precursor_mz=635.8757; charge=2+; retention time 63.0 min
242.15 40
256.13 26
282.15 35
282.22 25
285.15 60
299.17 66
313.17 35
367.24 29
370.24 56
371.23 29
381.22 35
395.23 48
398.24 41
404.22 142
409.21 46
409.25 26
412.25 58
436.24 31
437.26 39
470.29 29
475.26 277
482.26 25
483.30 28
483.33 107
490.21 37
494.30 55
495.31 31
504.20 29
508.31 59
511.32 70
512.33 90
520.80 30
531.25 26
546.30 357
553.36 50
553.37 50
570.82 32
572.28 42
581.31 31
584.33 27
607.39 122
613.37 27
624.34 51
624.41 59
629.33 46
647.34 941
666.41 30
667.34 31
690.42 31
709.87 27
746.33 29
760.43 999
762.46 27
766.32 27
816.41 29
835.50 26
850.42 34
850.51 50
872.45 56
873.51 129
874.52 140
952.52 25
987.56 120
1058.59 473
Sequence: LVANLLTAAGATR - 99%
Modifications: none
Calculated mass: 1269.7405 Da
Precursor mass error: -2.9 ppm
Matched intensity: 75%
Bond coverage: 8 of 12
Neutral mass: 1269.737 Da
Stretches of unproven order: L1-V2, G10-R13
Matched peaks:
760.43  y8
647.34  y7
1058.59  y11
546.30  y6
475.26  y5
404.22  y4
874.52  y9 13C
873.51  y9
607.39  b6-17
987.56  y10
483.33  a5
511.32  b5
285.15  internal-VAN
624.41  b6
412.25  internal-ANLL
370.24  a4
494.30  b5-17
850.51  b9-17
629.33  y7-18
398.24  b4
437.26  y9^2
381.22  b4-17
570.82  y12-17^2
520.80  y11-18^2

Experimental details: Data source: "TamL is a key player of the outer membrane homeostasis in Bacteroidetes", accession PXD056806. In terms of species, the sample is from Flavobacterium johnsoniae. Protein cleavage by trypsin. Run on timsTOF Pro.